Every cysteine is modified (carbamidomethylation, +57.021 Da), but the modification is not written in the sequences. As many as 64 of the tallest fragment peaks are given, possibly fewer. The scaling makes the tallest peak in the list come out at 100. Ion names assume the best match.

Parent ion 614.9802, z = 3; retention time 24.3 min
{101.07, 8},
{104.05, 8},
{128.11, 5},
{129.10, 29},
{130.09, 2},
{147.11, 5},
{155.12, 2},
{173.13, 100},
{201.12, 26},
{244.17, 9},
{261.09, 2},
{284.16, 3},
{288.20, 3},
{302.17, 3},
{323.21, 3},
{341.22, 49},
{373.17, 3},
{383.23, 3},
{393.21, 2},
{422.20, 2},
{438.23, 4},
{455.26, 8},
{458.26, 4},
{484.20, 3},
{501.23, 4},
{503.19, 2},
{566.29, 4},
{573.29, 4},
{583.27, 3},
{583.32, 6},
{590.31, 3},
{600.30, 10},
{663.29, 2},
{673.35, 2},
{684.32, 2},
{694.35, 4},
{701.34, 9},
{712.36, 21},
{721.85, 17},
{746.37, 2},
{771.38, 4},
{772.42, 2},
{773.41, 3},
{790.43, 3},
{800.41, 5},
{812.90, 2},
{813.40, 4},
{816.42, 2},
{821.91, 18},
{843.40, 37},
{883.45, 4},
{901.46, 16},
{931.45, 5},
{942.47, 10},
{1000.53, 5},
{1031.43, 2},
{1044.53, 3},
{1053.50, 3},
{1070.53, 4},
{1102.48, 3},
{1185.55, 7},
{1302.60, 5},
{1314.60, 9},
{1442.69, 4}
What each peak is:
147.11 → y1+
244.17 → y2+
341.22 → y3+
455.26 → y4+
583.32 → y5+
712.36 → y6+
843.40 → y7+
422.20 → y7++
942.47 → y8+
1070.53 → y9+
1185.55 → y10+
1314.60 → y11+
1442.69 → y12+
721.85 → y12++
771.38 → y13++
821.91 → y14++
201.12 → b2+
302.17 → b3+
773.41 → b7+
901.46 → b8+
1000.53 → b9+
566.29 → b10++
129.10 → y1-H2O+
130.09 → y1-NH3+
323.21 → y3-H2O+
438.23 → y4-NH3+
1053.50 → y9-NH3+
812.90 → y14-H2O++
813.40 → y14-NH3++
284.16 → b3-H2O+
383.23 → b4-H2O+
883.45 → b8-H2O+
173.13 → a2+
261.09 → int. MQ(deam)
373.17 → int. KED
458.26 → int. TVKE
501.23 → int. KEDQ
503.19 → int. MQ(deam)QN
101.07 → imm Q
104.05 → imm M
Rank 1: TVTVKEDQVMQ(deam)QNPPK
Estimated confidence: 0.98
PTMs: deamidation on Q11
Formula: C78H131N21O28S
Species: Homo sapiens

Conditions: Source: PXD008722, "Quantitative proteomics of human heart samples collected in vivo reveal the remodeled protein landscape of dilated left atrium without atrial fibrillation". The material is from Homo sapiens. Conditions of this sample: material: right atrium biopsy; clinical group: mitral valve regurgitation; fraction: 2. Enzyme used for proteolysis: trypsin. MS instrument: Q Exactive | fragmentation: HCD.